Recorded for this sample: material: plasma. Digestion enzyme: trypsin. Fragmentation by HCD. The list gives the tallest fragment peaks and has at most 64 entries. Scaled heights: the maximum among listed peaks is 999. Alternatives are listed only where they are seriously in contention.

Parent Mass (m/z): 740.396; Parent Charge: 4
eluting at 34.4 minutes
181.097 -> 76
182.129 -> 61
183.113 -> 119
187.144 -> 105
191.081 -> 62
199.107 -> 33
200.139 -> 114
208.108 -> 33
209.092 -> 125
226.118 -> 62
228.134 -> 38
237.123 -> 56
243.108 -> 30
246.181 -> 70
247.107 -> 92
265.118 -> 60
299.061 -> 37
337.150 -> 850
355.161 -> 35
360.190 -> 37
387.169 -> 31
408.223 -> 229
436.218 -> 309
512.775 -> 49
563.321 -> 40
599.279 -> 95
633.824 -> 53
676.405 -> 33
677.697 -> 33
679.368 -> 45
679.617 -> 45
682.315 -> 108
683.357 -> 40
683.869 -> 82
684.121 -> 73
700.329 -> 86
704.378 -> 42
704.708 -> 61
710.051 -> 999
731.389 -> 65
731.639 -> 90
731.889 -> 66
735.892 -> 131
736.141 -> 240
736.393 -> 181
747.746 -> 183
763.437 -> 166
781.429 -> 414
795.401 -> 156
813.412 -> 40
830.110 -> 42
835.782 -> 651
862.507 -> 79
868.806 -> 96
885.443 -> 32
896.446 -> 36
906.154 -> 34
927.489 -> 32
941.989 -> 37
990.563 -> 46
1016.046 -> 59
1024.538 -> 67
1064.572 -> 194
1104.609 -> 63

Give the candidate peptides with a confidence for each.
EPQVYTLPPSRDELTKNQVSLTCLVK
Estimated confidence: near certain
Other candidates: none close

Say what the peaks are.
y2 246.18; y5 563.32; y6 676.41; y7 763.44; y8 862.51; y9 990.56; y10 1104.61; y18^2 1016.05; y18^3 677.70; y19^2 1064.57; y19^3 710.05; y20^3 747.75; y21^3 781.43; y22^3 835.78; y23^3 868.81; y24^4 683.87; b3 355.16; b14^2 813.41; b2-H2O 209.09; b3-H2O 337.15; b4-H2O 436.22; b5-H2O 599.28; b6-H2O 700.33; a2 199.11; precursor-H2O^4 735.89; precursor-NH3^4 736.14; int(QV-CO) 200.14; int(PQ) 226.12; int(QV) 228.13; int(YT-CO) 237.12; int(NQ) 243.11; int(YT-H2O) 247.11; int(YT) 265.12; int(PPSRDE) 682.32; y24^4 isotope 684.12; precursor-NH3^4 isotope 736.39